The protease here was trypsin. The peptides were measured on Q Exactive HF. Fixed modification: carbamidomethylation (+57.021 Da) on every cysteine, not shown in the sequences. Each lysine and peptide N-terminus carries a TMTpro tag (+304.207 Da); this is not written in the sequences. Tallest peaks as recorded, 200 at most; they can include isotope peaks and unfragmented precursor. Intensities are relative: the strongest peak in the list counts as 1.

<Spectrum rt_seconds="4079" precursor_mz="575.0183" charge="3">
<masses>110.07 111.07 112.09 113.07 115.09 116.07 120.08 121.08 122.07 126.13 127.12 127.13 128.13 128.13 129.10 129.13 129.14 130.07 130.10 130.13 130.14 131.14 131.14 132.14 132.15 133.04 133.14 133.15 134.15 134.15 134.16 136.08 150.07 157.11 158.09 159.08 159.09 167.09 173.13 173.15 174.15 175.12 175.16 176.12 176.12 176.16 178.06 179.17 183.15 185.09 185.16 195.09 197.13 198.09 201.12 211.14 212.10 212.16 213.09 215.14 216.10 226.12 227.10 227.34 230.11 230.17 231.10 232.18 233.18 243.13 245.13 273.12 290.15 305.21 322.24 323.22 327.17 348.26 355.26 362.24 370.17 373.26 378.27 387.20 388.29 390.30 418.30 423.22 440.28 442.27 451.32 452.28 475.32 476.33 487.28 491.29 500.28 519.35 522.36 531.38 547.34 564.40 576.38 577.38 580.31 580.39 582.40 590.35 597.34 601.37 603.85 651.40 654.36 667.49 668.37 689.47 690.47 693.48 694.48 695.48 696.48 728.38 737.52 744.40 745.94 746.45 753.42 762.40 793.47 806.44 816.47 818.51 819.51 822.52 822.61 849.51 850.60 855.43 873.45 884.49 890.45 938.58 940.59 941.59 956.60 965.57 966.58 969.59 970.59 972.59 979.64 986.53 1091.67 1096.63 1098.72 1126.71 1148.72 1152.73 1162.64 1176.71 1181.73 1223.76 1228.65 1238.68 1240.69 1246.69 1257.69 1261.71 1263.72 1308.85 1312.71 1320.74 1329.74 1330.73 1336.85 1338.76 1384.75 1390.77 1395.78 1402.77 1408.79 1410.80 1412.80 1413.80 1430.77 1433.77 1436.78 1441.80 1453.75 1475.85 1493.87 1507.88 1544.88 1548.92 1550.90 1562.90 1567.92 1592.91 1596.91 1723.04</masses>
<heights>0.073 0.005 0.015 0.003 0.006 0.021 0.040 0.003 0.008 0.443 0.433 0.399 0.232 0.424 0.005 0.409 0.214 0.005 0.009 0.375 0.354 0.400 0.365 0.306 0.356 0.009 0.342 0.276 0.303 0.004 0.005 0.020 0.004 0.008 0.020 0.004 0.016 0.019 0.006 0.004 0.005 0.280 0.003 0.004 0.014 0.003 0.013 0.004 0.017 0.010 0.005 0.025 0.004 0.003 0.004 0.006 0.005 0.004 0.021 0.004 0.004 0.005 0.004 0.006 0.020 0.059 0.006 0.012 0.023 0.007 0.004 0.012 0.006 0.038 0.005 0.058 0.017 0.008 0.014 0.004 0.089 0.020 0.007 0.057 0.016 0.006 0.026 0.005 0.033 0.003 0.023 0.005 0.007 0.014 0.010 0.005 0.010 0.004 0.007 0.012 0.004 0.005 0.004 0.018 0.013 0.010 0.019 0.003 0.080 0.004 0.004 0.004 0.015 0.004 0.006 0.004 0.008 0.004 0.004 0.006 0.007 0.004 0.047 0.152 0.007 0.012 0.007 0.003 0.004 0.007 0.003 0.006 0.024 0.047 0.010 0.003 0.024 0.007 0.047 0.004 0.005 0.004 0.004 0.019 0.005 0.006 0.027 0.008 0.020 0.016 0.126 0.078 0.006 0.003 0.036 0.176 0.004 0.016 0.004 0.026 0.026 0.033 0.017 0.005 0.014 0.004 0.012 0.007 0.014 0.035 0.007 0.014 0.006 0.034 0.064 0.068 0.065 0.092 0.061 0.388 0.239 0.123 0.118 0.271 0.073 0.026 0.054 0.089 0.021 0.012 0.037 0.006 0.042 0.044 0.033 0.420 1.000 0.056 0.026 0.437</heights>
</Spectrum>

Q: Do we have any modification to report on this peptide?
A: No modification to report.

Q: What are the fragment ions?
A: 175.12 (y1 +R) | 290.15 (y2 +D) | 387.20 (y3 +P) | 500.28 (y4 +L) | 597.34 (y5 +P) | 744.40 (y6 +F) | 873.45 (y7 +E) | 986.53 (y8 +I) | 737.52 (b1 +K) | 850.60 (b2 +I) | 979.64 (b3 +E) | 1126.71 (b4 +F) | 1223.76 (b5 +P) | 1336.85 (b6 +L) | 1548.92 (b8 +PD) | 157.11 (y1-18) | 158.09 (y1-17) | 273.12 (y2-17) | 370.17 (y3-17) | 580.31 (y5-17) | 855.43 (y7-18) | 822.61 (a2) | 1098.72 (a4) | 1308.85 (a6) | 1723.04 (precursor) | 423.22 (internal PLPD) | 112.09 (R-17 immonium) | 120.08 (F immonium) | 305.21 (whole tag) | 126.13 (tag reporter) | 127.12 (tag reporter) | 127.13 (tag reporter) | 128.13 (tag reporter) | 128.13 (tag reporter) | 129.13 (tag reporter) | 129.14 (tag reporter) | 130.13 (tag reporter) | 130.14 (tag reporter) | 131.14 (tag reporter) | 131.14 (tag reporter) | 132.14 (tag reporter) | 132.15 (tag reporter) | 133.14 (tag reporter) | 133.15 (tag reporter) | 134.15 (tag reporter) | 134.15 (tag reporter) | 134.16 (tag reporter) | 121.08 (F immonium iso1) | 176.12 (y1 iso1)

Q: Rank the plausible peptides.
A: {"KIEFPLPDR": "99%"}

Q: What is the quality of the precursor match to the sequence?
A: Using the theoretical m/z of 575.0181, one obtains an error of +0.3 ppm.

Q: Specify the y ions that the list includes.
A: y1, y2, y3, y4, y5, y6, y7 and y8.

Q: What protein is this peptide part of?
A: 26S proteasome regulatory subunit 6B (Psmc4, Q63570), residues 330 to 338.